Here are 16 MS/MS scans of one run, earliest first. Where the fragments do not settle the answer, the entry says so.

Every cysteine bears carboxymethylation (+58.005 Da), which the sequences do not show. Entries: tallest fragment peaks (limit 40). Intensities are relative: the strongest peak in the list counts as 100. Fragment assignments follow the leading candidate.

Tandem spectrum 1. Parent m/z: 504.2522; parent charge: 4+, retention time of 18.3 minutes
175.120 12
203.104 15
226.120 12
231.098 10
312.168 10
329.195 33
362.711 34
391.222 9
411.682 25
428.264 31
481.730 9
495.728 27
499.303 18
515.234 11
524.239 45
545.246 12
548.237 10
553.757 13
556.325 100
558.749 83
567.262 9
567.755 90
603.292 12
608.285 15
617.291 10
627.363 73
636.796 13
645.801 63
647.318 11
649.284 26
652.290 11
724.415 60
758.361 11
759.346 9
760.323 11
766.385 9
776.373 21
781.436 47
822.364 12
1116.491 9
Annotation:
ion	m/z
y1+ +R	175.120
y4+ +RPQ	556.325
y5+ +A	627.363
y6+ +P	724.415
y6++	362.711
y7+ +G	781.436
y7++	391.222
b13++	645.801
b5-H2O+	545.246
Best hit: GYRADGGNAQKDGPARPQR [probable, 90%]
Order not shown by the fragments: G1-D12, R16-Q18

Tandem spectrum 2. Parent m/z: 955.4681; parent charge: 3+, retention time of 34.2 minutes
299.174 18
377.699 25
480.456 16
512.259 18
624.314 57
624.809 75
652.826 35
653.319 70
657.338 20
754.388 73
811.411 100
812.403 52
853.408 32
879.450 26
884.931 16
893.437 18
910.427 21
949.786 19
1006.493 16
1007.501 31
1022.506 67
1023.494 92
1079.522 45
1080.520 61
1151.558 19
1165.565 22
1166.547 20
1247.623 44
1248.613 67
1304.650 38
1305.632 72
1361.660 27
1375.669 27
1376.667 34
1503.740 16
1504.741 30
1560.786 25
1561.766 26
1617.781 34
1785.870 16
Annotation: no assignments
Best hit: unidentified

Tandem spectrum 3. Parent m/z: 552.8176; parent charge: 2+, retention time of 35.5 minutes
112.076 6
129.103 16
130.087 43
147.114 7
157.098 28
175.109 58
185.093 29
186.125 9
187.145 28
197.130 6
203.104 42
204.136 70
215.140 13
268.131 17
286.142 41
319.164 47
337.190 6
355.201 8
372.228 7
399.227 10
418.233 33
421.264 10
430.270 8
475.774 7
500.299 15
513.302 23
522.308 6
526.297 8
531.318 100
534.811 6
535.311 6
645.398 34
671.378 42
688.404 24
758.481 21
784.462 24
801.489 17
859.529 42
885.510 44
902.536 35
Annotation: no assignments
Best hit: none found

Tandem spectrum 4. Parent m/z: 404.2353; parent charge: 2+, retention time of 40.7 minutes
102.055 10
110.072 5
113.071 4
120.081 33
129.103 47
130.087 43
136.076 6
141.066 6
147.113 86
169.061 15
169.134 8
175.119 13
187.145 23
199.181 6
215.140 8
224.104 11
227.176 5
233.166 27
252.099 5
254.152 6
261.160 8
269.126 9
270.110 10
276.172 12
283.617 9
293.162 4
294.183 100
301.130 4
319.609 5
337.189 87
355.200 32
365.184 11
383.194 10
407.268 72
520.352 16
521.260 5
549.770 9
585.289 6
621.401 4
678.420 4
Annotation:
ion	m/z
y1+ +K	147.113
y2+ +F	294.183
y3+ +L	407.268
y4+ +I	520.352
y5+ +T	621.401
y6+ +G	678.420
y1-H2O+	129.103
y1-NH3+	130.087
y2-H2O+	276.172
b2-H2O+	169.061
b3-H2O+	270.110
b4-H2O+	383.194
a1+	102.055
internal TI-CO	187.145
internal IL-CO	199.181
internal TI	215.140
internal IL	227.176
internal LF-CO	233.166
internal LF	261.160
Imm-F	120.081
Best hit: EGTILFK [confident, 99%]
Order not shown by the fragments: none

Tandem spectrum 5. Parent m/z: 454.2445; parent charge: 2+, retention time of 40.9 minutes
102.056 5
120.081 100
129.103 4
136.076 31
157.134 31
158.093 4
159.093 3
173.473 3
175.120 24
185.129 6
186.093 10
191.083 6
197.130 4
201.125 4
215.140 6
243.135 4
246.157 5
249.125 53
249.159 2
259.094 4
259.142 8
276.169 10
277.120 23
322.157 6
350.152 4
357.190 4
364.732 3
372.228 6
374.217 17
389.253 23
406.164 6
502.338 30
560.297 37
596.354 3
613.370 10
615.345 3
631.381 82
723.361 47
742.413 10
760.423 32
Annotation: no assignments
Best hit: unassigned

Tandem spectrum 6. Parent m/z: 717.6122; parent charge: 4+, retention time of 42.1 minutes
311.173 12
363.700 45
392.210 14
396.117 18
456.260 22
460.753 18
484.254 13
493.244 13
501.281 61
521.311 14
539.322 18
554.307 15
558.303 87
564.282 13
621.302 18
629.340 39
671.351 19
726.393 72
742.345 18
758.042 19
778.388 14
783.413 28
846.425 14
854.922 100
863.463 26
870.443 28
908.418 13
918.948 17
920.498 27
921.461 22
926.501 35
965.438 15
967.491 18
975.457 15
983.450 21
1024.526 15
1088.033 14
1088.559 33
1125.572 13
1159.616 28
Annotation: no assignments
Best hit: not identified

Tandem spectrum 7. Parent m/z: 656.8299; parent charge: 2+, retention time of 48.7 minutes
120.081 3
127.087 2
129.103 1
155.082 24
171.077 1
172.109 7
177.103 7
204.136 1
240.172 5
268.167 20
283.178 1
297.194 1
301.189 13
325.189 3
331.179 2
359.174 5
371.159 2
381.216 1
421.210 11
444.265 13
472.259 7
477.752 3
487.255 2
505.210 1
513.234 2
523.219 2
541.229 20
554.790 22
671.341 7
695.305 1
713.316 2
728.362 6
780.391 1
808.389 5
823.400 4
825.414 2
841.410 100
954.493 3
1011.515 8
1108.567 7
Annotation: no assignments
Best hit: unidentified

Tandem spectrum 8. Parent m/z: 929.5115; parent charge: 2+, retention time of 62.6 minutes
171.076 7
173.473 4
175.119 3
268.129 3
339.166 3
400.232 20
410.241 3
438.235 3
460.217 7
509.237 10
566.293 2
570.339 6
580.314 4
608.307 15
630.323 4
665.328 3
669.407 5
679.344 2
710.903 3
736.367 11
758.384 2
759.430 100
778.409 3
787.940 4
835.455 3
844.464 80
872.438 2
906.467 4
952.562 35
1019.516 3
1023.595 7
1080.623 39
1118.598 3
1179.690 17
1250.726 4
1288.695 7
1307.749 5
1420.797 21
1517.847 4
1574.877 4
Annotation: no assignments
Best hit: unknown

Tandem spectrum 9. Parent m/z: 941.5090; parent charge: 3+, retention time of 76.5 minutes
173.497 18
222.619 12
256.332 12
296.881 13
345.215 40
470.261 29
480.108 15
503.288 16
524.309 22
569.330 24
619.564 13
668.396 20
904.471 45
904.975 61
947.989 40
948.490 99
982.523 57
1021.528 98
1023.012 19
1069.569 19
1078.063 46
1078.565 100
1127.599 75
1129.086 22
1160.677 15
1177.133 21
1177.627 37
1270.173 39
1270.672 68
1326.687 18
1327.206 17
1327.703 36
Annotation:
ion	m/z
y3+ +PTK	345.215
y5+ +SA	503.288
y10+	982.523
y18++	904.471
y19++ +S	947.989
y20++ +F	1021.528
y21++ +L	1078.063
y22++ +V	1127.599
y23++ +V	1177.133
y25++ +GE	1270.173
b5+	470.261
b6+ +V	569.330
b7+ +V	668.396
y18++ isotope	904.975
y21++ isotope	1078.565
y23++ isotope	1177.627
y25++ isotope	1270.672
Best hit: AVLGEVVLFSGTRPASQQPGPEVSAPTK [probable, 90%]
Order not shown by the fragments: A1-L3, G4-E5, G11-Q18, P19-V23, S24-A25, P26-K28

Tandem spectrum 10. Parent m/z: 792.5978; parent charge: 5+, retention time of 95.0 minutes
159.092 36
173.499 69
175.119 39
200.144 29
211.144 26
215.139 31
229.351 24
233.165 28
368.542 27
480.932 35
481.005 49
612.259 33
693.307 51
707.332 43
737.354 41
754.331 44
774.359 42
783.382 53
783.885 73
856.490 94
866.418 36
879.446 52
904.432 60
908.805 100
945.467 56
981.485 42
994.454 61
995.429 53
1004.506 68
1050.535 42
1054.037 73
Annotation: no assignments
Best hit: unknown

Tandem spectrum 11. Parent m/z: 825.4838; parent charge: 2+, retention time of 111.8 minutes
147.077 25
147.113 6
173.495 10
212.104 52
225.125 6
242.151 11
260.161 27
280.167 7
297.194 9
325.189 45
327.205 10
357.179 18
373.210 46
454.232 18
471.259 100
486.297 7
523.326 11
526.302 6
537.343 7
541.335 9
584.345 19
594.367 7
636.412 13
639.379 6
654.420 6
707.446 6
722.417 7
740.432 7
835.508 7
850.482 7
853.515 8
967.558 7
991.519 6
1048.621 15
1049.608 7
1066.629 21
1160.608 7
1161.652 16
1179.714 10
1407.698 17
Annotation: no assignments
Best hit: no reliable match

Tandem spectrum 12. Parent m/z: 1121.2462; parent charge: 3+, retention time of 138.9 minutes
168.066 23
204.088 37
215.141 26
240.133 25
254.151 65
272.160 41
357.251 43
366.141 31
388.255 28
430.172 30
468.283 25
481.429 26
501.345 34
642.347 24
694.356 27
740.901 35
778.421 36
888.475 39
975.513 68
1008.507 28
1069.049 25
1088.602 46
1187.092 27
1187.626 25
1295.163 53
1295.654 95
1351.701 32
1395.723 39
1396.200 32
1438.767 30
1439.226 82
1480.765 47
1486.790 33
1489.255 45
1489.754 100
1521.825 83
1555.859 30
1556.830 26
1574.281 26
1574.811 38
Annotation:
ion	m/z
y3+ +IQK	388.255
y4+ +L	501.345
y8+	888.475
y9+ +S	975.513
y10+ +L	1088.602
y21++	1187.092
y23++ +SE	1295.163
y24++ +I	1351.701
y27++ +TSS	1489.255
y29++ +GL	1574.281
b2+ +LT	215.141
b3+ +G	272.160
b19++	1008.507
b3-H2O+	254.151
b5-H2O+	468.283
b7-H2O+	642.347
y23++ isotope	1295.654
y27++ isotope	1489.754
Best hit: LTGLTSSISEMILGHLFSQEELSGNSELIQK [probable, 90%]
Order not shown by the fragments: L1-T2, T5-S7, S9-E10, M11-Q19, G24-E27, I29-K31

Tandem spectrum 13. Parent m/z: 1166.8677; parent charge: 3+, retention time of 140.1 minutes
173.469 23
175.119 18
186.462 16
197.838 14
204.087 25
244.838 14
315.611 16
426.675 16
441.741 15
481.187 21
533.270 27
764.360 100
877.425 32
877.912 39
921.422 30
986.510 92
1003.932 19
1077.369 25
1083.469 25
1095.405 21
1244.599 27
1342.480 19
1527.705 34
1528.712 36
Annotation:
ion	m/z
y1+ +R	175.119
y4+ +QTE	533.270
y8+	986.510
y10+ +EE	1244.599
y13+ +PGE	1527.705
y13++	764.360
b9+	1083.469
y13+ isotope	1528.712
Best hit: DGYVQVEEYIADLYSPEPGEEEPAWVQTER [possible, 60%]

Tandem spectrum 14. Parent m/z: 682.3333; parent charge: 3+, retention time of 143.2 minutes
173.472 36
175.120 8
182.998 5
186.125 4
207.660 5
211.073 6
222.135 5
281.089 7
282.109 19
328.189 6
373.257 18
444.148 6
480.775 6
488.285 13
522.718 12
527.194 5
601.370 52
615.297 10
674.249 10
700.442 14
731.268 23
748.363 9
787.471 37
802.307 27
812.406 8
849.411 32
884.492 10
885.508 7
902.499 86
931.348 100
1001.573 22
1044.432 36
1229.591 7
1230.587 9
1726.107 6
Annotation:
ion	m/z
y1+ +R	175.120
y4+ +AEL	488.285
y5+ +L	601.370
y6+ +V	700.442
y7+ +S	787.471
y8+ +D	902.499
y8-H2O+	884.492
Best hit: GWPFWMGSPPDSVLAELR [probable, 90%]
Order not shown by the fragments: G1-P10, A15-L17

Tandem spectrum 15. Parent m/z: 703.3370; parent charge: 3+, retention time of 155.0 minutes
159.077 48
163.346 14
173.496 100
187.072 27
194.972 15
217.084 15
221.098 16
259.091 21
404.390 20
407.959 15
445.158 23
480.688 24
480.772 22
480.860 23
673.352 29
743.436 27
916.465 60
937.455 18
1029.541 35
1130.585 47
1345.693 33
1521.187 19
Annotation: no assignments
Best hit: no confident match

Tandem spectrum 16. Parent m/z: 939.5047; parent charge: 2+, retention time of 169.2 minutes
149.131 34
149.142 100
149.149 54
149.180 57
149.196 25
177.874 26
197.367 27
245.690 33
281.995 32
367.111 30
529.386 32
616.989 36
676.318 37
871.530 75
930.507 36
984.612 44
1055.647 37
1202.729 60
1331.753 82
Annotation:
ion	m/z
y9+	871.530
y10+ +L	984.612
y11+ +A	1055.647
y12+ +F	1202.729
y13+ +E	1331.753
parent-H2O++	930.507
Best hit: GPGTSFEFALAIVEALAGK [probable, 90%]
From protein: Parkinson disease protein 7 homolog (PARK7, Q0R678)
Position in protein: 157-175
Organism: Sus scrofa
Order not shown by the fragments: G1-F6, A11-K19

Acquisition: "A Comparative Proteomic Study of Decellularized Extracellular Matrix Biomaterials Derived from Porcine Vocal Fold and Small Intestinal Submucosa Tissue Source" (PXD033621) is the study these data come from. organism=Sus scrofa. Vocal fold dECM made by NaCl lysis, nuclease and isopropanol washes, then cryomilling. Lysates run as a single stacking gel band, reduced with DTT, alkylated with iodoacetic acid, trypsin digested. Nano-LC C18 3 h gradient, Orbitrap Fusion, HCD top speed. The sample: material: vocal fold; treatment: decellularized. For digestion, trypsin was used. Acquisition was done on Orbitrap Fusion.